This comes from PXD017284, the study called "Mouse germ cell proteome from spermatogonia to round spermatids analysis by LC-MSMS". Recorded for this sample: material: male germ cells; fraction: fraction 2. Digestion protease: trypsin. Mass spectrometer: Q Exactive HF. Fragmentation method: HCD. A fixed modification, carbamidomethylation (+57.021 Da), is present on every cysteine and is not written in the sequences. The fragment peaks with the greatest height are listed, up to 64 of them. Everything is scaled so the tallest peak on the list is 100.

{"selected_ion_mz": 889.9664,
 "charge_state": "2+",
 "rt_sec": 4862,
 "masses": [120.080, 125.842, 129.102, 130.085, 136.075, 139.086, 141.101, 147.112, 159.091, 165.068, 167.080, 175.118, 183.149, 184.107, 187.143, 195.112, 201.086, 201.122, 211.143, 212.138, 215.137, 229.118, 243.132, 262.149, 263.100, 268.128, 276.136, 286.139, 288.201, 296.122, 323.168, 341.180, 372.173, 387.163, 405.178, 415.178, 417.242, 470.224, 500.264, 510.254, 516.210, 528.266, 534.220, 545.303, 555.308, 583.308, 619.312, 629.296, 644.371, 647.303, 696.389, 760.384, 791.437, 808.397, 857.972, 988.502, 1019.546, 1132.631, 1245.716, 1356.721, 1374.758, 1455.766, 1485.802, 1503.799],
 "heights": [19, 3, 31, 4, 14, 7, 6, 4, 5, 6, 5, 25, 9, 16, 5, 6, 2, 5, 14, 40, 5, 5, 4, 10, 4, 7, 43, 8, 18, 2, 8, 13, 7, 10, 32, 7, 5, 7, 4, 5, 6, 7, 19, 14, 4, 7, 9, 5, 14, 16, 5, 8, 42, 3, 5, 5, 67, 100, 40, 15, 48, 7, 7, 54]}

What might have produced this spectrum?
M(ox)KEEIIEVFVQELR (very strong, 99%)

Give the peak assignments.
175.12 [y1], 288.20 [y2], 417.24 [y3], 545.30 [y4], 644.37 [y5], 791.44 [y6], 1019.55 [y8], 1132.63 [y9], 1245.72 [y10], 1374.76 [y11], 1503.80 [y12], 276.14 [b2], 405.18 [b3], 534.22 [b4], 647.30 [b5], 760.38 [b6], 988.50 [b8], 212.14 [b2-64], 341.18 [b3-64], 470.22 [b4-64], 516.21 [b4-18], 583.31 [b5-64], 629.30 [b5-18], 696.39 [b6-64], 619.31 [a5], 857.97 [p-64(2+)], 201.12 [internal EV-28], 215.14 [internal EI-28], 229.12 [internal EV], 243.13 [internal EI], 372.17 [internal EEI], 120.08 [F immonium]

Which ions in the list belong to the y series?
y1, y2, y3, y4, y5, y6, y8, y9, y10, y11 and y12.

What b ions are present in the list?
b2, b3, b4, b5, b6 and b8.

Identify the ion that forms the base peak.
Peak m/z 1132.631 -> y9: the last 9 residues (IEVFVQELR), charge 1+.